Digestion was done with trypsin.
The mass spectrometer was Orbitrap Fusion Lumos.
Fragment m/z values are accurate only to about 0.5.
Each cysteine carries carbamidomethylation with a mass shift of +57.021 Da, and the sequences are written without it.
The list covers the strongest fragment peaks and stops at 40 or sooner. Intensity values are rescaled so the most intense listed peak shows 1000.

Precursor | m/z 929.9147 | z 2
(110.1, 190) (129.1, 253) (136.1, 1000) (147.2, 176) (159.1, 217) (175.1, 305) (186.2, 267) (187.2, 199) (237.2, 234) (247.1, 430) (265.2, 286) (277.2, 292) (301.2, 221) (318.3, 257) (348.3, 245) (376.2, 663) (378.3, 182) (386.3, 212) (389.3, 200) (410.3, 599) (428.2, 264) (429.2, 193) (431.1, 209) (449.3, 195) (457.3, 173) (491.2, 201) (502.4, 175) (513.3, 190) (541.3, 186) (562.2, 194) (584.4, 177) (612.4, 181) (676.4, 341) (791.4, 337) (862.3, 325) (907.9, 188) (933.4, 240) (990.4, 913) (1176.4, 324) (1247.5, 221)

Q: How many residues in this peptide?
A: A total of 18 residues.

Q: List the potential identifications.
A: YTYLAAWGAADNADGGDK
Confidence: 0.99
Next best: n/a

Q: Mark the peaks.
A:
129.1: y1-18
147.2: y1
159.1: imm(W)
237.2: a2
247.1: b2-18
265.2: b2
301.2: y3-18
376.2: y4
410.3: b3-18
428.2: b3
491.2: y5
513.3: a4
541.3: b4
562.2: y6
584.4: a5
612.4: b5
676.4: y7
791.4: y8
862.3: y9
933.4: y10
990.4: y11
1176.4: y12
1247.5: y13